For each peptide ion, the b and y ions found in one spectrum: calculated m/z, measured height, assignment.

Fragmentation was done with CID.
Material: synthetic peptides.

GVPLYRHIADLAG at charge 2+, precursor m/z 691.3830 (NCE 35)
254.150: 10 (b3);
260.160: 20 (y3);
343.703: 10 (b6(2+));
375.187: 20 (y4);
412.232: 20 (b7(2+));
426.738: 50 (y8(2+));
446.225: 40 (y5);
468.774: 70 (b8(2+));
504.293: 100 (b9(2+));
508.270: 20 (y9(2+));
530.297: 60 (b5);
559.309: 40 (y6);
561.806: 699 (b10(2+));
613.338: 999 (y11(2+));
618.348: 689 (b11(2+));
653.867: 939 (b12(2+));
662.872: 60 (y12(2+));
696.367: 10 (y7);
823.457: 90 (b7);
852.469: 100 (y8);
936.541: 210 (b8);
1007.578: 80 (b9);
1015.532: 80 (y9);
1122.605: 50 (b10);
1128.616: 20 (y10);
1225.669: 80 (y11);
1235.690: 10 (b11)

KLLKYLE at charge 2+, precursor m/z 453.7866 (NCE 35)
148.060: 190 (y1);
242.186: 120 (b2);
261.145: 140 (y2);
276.655: 90 (y4(2+));
355.270: 190 (b3);
380.260: 260 (b6(2+));
389.739: 60 (y6(2+));
424.208: 80 (y3);
483.365: 130 (b4);
552.303: 160 (y4);
646.429: 130 (b5);
665.387: 819 (y5);
759.513: 340 (b6);
778.471: 999 (y6)

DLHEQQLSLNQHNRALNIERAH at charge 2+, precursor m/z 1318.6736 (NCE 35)
751.337: 105 (b6);
786.909: 53 (y13(2+));
864.421: 105 (b7);
923.506: 158 (y8);
949.485: 53 (b16(2+));
1006.506: 53 (b17(2+));
1063.048: 315 (b18(2+));
1071.567: 315 (y18(2+));
1079.607: 53 (y9);
1127.570: 158 (b19(2+));
1136.089: 53 (y19(2+));
1178.580: 105 (b10);
1193.650: 368 (y10);
1204.618: 210 (y20(2+));
1205.620: 421 (b20(2+));
1241.139: 999 (b21(2+));
1443.698: 53 (b12);
1557.740: 53 (b13);
1713.842: 105 (b14)

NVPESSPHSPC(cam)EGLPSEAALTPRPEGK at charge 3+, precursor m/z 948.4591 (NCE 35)
676.862: 182 (y13(2+));
683.383: 182 (y6);
761.915: 30 (y15(2+));
784.431: 182 (y7);
897.515: 91 (y8);
935.422: 30 (b9);
954.978: 30 (y18(2+));
968.552: 61 (y9);
973.931: 30 (b19(2+));
998.494: 91 (y19(2+));
1030.473: 61 (b20(2+));
1039.589: 61 (y10);
1067.023: 30 (y20(2+));
1080.997: 61 (b21(2+));
1115.550: 303 (y21(2+));
1159.066: 61 (y22(2+));
1202.582: 91 (y23(2+));
1315.629: 999 (y25(2+));
1320.622: 30 (b25(2+));
1321.548: 30 (b12);
1352.717: 121 (y13);
1491.653: 61 (b14)

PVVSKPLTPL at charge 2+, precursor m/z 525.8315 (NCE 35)
197.128: 330 (b2);
229.155: 539 (y2);
296.197: 140 (b3);
330.202: 50 (y3);
383.229: 50 (b4);
411.758: 10 (b8(2+));
427.771: 10 (y8(2+));
443.286: 10 (y4);
460.284: 110 (b9(2+));
477.305: 10 (y9(2+));
511.324: 100 (b5);
540.339: 80 (y5);
608.377: 20 (b6);
668.434: 80 (y6);
721.461: 40 (b7);
755.466: 400 (y7);
822.508: 699 (b8);
854.535: 999 (y8);
953.603: 40 (y9)

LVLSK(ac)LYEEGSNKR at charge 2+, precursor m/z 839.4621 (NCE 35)
303.214: 20 (y2);
326.244: 50 (b3);
410.201: 10 (y7(2+));
413.276: 30 (b4);
417.257: 40 (y3);
430.268: 20 (b7(2+));
504.289: 90 (y4);
548.275: 30 (y9(2+));
561.310: 500 (y5);
583.381: 100 (b5);
633.328: 100 (y10(2+));
676.844: 529 (y11(2+));
690.353: 470 (y6);
696.465: 90 (b6);
733.386: 609 (y12(2+));
752.406: 20 (b13(2+));
782.920: 160 (y13(2+));
819.396: 490 (y7);
859.529: 40 (b7);
982.459: 999 (y8);
988.571: 60 (b8);
1095.543: 679 (y9);
1117.614: 70 (b9);
1174.635: 20 (b10);
1265.648: 160 (y10);
1352.680: 200 (y11);
1375.710: 10 (b12);
1465.765: 110 (y12);
1503.805: 10 (b13)

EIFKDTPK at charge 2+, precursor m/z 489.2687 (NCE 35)
147.113: 41 (y1);
243.134: 137 (b2);
244.166: 192 (y2);
294.671: 27 (y5(2+));
345.213: 630 (y3);
368.205: 383 (y6(2+));
390.202: 27 (b3);
416.216: 27 (b7(2+));
424.747: 274 (y7(2+));
460.240: 219 (y4);
518.297: 41 (b4);
588.335: 260 (y5);
633.324: 397 (b5);
734.372: 96 (b6);
735.404: 999 (y6);
831.425: 68 (b7)

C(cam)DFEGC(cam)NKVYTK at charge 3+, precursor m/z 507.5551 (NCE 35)
147.113: 10 (y1);
248.160: 30 (y2);
276.065: 120 (b2);
376.719: 10 (y6(2+));
411.224: 70 (y3);
423.133: 170 (b3);
456.734: 40 (y7(2+));
485.245: 689 (y8(2+));
510.292: 10 (y4);
549.766: 250 (y9(2+));
552.176: 60 (b4);
609.197: 20 (b5);
623.300: 999 (y10(2+));
637.252: 30 (b10(2+));
638.387: 20 (y5);
680.814: 200 (y11(2+));
687.776: 140 (b11(2+));
752.430: 70 (y6);
769.228: 20 (b6)

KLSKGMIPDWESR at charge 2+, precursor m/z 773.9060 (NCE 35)
242.186: 10 (b2);
262.151: 130 (y2);
329.218: 50 (b3);
391.194: 40 (y3);
395.180: 10 (y6(2+));
428.260: 30 (b8(2+));
457.313: 210 (b4);
485.773: 20 (b9(2+));
514.335: 70 (b5);
517.242: 110 (y8(2+));
545.753: 50 (y9(2+));
577.273: 669 (y4);
578.813: 30 (b10(2+));
609.800: 90 (y10(2+));
643.334: 70 (b11(2+));
645.375: 150 (b6);
653.316: 260 (y11(2+));
686.850: 40 (b12(2+));
692.300: 50 (y5);
709.858: 180 (y12(2+));
758.459: 609 (b7);
789.353: 999 (y6);
855.512: 20 (b8);
902.437: 290 (y7);
970.539: 470 (b9);
1033.477: 200 (y8);
1090.499: 879 (y9);
1156.618: 30 (b10);
1218.594: 90 (y10);
1285.661: 210 (b11);
1305.626: 150 (y11);
1372.693: 30 (b12);
1418.710: 30 (y12)